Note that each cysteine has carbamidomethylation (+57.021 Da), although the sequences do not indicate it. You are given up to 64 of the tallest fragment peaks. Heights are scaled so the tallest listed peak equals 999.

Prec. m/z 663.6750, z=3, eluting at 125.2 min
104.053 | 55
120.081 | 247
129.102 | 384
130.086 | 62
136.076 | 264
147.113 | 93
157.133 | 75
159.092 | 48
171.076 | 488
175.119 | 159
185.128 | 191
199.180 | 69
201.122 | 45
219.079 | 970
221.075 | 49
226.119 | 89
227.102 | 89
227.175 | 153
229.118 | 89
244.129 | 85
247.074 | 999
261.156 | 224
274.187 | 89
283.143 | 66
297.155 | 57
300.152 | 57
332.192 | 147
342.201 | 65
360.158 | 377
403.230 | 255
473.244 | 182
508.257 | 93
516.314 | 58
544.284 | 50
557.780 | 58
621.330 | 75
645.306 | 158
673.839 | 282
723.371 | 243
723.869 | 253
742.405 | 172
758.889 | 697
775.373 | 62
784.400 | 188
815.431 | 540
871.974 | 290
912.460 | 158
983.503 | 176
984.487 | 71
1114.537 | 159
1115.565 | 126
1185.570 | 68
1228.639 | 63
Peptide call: DMLLAVGDRFEPEIAANK (confident, 99%)
Molecular formula: C87H141N23O28S; Precursor mass error: -0.3 ppm; Explained intensity: 71%; Bond coverage: 11 of 17
What each peak is:
104.053 | 55 imm M
120.081 | 247 imm F
129.102 | 384 y1-18
130.086 | 62 y1-17
136.076 | 264 n/a
147.113 | 93 y1
157.133 | 75 internal LA-28
159.092 | 48 n/a
171.076 | 488 n/a
175.119 | 159 n/a
185.128 | 191 internal LA
199.180 | 69 internal LL-28
201.122 | 45 n/a
219.079 | 970 a2
221.075 | 49 n/a
226.119 | 89 n/a
227.102 | 89 internal EP
227.175 | 153 internal LL
229.118 | 89 n/a
244.129 | 85 y2-17
247.074 | 999 b2
261.156 | 224 y2
274.187 | 89 n/a
283.143 | 66 n/a
297.155 | 57 n/a
300.152 | 57 n/a
332.192 | 147 y3
342.201 | 65 n/a
360.158 | 377 b3
403.230 | 255 y4
473.244 | 182 b4
508.257 | 93 n/a
516.314 | 58 y5
544.284 | 50 b5
557.780 | 58 n/a
621.330 | 75 n/a
645.306 | 158 n/a
673.839 | 282 y12(2+)
723.371 | 243 y13(2+)
723.869 | 253 y13(2+) isotope
742.405 | 172 y7
758.889 | 697 y14(2+)
775.373 | 62 n/a
784.400 | 188 n/a
815.431 | 540 y15(2+)
871.974 | 290 y16(2+)
912.460 | 158 n/a
983.503 | 176 n/a
984.487 | 71 n/a
1114.537 | 159 n/a
1115.565 | 126 n/a
1185.570 | 68 n/a
1228.639 | 63 n/a

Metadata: Protein digestion was performed with trypsin. Acquisition details: instrument Q Exactive HF, fragmentation HCD.